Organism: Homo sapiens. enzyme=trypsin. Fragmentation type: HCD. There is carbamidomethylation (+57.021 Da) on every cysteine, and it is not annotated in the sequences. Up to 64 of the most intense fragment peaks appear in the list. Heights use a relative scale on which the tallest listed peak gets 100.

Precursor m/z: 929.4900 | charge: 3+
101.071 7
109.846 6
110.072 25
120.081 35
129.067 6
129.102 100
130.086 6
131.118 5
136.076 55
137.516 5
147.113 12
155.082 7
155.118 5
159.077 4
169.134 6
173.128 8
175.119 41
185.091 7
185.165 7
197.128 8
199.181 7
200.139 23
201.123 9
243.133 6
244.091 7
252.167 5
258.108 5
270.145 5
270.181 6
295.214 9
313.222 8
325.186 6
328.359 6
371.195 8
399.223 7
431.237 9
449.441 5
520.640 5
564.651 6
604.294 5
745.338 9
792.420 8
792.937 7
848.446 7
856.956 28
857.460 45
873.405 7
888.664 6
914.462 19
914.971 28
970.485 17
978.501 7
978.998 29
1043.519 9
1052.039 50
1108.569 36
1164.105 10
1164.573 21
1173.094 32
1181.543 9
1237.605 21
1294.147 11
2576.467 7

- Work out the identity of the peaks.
  y_1 = 175.119, y_3 = 431.237, y_13++ = 792.420, y_14++ = 856.956, y_15++ = 914.462, y_16++ = 978.501, y_17++ = 1052.039, y_18++ = 1108.569, y_19++ = 1173.094, y_20++ = 1237.605, y_21++ = 1294.147, b_2 = 200.139, b_3 = 313.222, b_16++ = 914.971, y_14-NH3++ = 848.446, y_17-NH3++ = 1043.519, y_19-H2O++ = 1164.105, y_19-NH3++ = 1164.573, b_3-H2O = 295.214, int. LE = 243.133, int. QD = 244.091, int. EQ = 258.108, imm Q = 101.071, imm F = 120.081, y_14++ isotope = 857.460

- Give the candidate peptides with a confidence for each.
  AKLEQ[Deamidated]LFQDEVAKAQQLREEQQR
Reliability: 99%